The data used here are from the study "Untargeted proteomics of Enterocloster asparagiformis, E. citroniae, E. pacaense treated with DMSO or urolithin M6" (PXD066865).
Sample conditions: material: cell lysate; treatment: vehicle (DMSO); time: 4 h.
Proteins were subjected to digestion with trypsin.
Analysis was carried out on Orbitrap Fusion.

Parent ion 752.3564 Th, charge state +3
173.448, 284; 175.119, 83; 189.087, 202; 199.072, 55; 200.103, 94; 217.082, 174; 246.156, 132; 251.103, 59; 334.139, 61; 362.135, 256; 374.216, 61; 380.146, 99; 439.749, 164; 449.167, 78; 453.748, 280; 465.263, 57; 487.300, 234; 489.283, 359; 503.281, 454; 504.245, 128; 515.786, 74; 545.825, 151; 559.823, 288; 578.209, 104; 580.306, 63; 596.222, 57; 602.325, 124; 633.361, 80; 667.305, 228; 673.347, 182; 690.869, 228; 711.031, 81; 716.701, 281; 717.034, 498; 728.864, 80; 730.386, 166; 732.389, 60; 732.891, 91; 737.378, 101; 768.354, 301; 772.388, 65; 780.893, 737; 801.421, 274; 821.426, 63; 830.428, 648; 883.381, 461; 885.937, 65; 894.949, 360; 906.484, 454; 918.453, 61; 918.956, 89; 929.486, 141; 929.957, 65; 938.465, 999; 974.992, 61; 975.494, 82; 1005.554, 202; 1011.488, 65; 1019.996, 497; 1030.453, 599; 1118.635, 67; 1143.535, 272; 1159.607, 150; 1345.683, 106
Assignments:
  175.119 y(1) +R
  374.216 y(3) +AQ
  487.300 y(4) +L
  602.325 y(5) +D
  730.386 y(6) +Q
  801.421 y(7) +A
  465.263 y(8)++ +K
  515.786 y(9)++ +T
  1159.607 y(10) +E
  580.306 y(10)++
  1345.683 y(11) +W
  673.347 y(11)++
  737.378 y(12)++ +Q
  780.893 y(13)++ +S
  830.428 y(14)++ +V
  894.949 y(15)++ +E
  938.465 y(16)++ +S
  1019.996 y(17)++ +Y
  217.082 b(2) +DT
  380.146 b(3) +Y
  596.222 b(5) +SE
  728.864 y(12)-NH3++
  821.426 y(14)-H2O++
  885.937 y(15)-H2O++
  929.957 y(16)-NH3++
  1011.488 y(17)-NH3++
  199.072 b(2)-H2O
  362.135 b(3)-H2O
  449.167 b(4)-H2O
  578.209 b(5)-H2O
  189.087 a(2)
  200.103 internal-AQ
  251.103 internal-YS
Match: DTYSEVSQWETKAQDLAQR (0.99)
Modified residues: none | Molecular formula: C96H147N27O36 | Theoretical neutral mass: 2254.0502 Da | Mass error: -1.3 ppm | Intensity explained: 49% | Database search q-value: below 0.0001 | Order taken from the database: D1-T2, A17-Q18